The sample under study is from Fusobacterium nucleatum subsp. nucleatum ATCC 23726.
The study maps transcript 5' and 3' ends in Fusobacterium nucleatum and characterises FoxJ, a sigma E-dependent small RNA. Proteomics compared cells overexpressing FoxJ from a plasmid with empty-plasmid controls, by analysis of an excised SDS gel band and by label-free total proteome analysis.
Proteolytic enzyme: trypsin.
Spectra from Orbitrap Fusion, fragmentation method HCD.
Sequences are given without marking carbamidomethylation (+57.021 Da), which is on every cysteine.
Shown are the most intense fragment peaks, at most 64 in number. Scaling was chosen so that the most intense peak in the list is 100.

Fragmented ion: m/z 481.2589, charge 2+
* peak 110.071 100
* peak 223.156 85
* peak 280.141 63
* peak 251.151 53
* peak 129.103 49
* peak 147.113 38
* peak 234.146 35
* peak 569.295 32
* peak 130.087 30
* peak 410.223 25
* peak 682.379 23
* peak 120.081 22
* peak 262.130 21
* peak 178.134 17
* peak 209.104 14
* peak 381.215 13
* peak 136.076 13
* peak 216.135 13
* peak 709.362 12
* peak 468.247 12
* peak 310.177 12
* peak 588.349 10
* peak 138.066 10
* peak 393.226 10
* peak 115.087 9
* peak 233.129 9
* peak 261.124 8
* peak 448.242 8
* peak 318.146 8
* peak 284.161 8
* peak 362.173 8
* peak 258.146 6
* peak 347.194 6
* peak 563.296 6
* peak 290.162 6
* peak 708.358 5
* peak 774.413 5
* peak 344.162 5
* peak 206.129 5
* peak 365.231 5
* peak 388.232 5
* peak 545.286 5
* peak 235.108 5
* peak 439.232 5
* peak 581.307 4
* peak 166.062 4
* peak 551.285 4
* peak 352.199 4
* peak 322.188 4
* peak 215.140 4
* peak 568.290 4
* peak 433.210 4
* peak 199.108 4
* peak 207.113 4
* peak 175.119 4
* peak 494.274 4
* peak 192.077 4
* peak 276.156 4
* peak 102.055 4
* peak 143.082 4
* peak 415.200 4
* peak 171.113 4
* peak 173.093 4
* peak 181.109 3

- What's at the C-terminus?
  Lysine, K.

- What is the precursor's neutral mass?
  The expression (m/z − 1.00728) × 2 evaluates to 960.503 Da.

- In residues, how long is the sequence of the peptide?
  Residues: 9.

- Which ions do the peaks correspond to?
  147.11 → y1 +K
234.15 → y2 +S
381.22 → y3 +F
468.25 → y4 +S
569.30 → y5 +T
682.38 → y6 +I
410.22 → y7++ +H
143.08 → b2 +AA
280.14 → b3 +H
393.23 → b4 +I
494.27 → b5 +T
581.31 → b6 +S
129.10 → y1-H2O
130.09 → y1-NH3
216.14 → y2-H2O
551.29 → y5-H2O
262.13 → b3-H2O
563.30 → b6-H2O
115.09 → a2
365.23 → a4
181.11 → int. AH-CO
207.11 → int. SF-CO
209.10 → int. AH
215.14 → int. IT
223.16 → int. HI-CO
235.11 → int. SF
251.15 → int. HI
322.19 → int. AHI
352.20 → int. HIT
439.23 → int. HITS
110.07 → Imm-H
120.08 → Imm-F

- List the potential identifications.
  AAHITSFSK, probability 0.99

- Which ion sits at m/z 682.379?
  m/z 682.379 represents y6, namely the last 6 residues (ITSFSK), charge 1+.

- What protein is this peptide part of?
  Autotransporter beta-domain protein (HMPREF0397_0697, D5RBW2), residues 1380 to 1388.

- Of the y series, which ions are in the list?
  y1, y2, y3, y4, y5, y6 and y7.

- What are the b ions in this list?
  b2, b3, b4, b5 and b6.